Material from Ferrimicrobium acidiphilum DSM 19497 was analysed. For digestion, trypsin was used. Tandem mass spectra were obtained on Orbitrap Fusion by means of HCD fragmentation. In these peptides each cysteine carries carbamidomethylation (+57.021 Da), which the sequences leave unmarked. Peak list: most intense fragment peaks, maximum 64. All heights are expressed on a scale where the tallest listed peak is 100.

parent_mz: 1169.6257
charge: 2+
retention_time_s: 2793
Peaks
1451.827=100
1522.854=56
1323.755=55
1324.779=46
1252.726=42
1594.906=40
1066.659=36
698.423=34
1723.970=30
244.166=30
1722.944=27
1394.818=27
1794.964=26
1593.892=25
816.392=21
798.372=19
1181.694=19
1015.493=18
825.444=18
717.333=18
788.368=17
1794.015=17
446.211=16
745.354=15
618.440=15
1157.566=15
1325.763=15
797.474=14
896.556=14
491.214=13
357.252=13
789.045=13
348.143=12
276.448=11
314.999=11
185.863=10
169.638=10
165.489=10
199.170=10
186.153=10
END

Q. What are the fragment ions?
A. 244.166 [y2] | 357.252 [y3] | 698.423 [y7] | 745.354 [b8] | 797.474 [y8] | 798.372 [b9-H2O] | 816.392 [b9] | 896.556 [y9] | 1015.493 [b12] | 1066.659 [y11] | 1157.566 [b14] | 1181.694 [y12] | 1252.726 [y13] | 1323.755 [y14] | 1394.818 [y15] | 1451.827 [y16] | 1522.854 [y17] | 1593.892 [y18] | 1594.906 [y18+i] | 1722.944 [y19]

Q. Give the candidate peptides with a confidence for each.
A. VVGSMAAEAAGAAAN[+0.9840]GLVVANGVIPK
Estimated confidence: 0.99